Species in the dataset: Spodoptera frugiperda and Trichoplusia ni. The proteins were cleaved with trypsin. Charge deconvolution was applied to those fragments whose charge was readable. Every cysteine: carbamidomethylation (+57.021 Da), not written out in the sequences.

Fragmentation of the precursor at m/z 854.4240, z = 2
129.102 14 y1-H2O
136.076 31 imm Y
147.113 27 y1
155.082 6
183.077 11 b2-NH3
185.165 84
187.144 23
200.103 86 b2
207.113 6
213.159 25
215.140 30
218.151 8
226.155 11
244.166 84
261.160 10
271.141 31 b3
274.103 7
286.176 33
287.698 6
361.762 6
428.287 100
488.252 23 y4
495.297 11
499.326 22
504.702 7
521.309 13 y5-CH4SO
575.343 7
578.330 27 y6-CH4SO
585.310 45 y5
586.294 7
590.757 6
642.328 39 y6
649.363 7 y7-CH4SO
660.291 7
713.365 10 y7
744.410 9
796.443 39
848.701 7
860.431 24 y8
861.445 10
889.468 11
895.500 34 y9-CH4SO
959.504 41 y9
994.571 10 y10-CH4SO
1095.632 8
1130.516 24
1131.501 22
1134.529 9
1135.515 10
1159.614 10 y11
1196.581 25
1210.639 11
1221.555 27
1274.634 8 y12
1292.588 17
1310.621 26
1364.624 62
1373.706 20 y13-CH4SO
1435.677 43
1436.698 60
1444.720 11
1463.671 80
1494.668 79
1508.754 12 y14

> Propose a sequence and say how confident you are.
AQAYDTVVFAGPPPM(ox)K, probability 95%